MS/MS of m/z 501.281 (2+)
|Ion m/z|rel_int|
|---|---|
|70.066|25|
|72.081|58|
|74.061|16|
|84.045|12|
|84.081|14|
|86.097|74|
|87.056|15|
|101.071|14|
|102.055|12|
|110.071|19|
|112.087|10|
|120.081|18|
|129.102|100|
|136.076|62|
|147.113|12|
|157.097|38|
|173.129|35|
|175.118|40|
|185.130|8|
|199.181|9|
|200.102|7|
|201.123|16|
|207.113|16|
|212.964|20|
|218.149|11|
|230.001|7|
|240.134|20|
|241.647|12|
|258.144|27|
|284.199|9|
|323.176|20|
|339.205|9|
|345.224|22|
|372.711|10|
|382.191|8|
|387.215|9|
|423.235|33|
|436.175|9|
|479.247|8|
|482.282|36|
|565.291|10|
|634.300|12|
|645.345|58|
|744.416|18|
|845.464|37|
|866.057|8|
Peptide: GVTVYHGLR
Confidence in the match: very high
Modifications: none
Monoisotopic mass: 1000.5454 Da
Bonds covered: 6 of 8
Source protein: Low-density lipoprotein receptor-related protein 2 (LRP2, F1N6H1)
Protein's organism: Bos taurus
Precursor neutral mass: 1000.547 Da
Specificity: one end was not made by the enzyme
Annotated peaks:
72.081,V immonium
74.061,T immonium
86.097,L/I immonium
110.071,H immonium
112.087,R-NH3 immonium
129.102,a2
136.076,Y immonium
157.097,b2
173.129,internal-VT-CO
175.118,y1
201.123,internal-VT
240.134,b3-H2O
241.647,y4 2+
258.144,b3
323.176,y5 2+
339.205,b4-H2O
345.224,y3
372.711,y6 2+
423.235,y7 2+
482.282,y4
645.345,y5
744.416,y6
845.464,y7

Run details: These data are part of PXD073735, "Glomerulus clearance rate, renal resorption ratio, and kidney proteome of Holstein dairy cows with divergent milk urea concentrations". Species: Bos taurus. Recorded for this sample: strain: German Holstein; material: kidney cortex and medulla; medium: total mixed ration, 15% crude protein. The digestion used trypsin. The mass spectrometer was Q Exactive HF.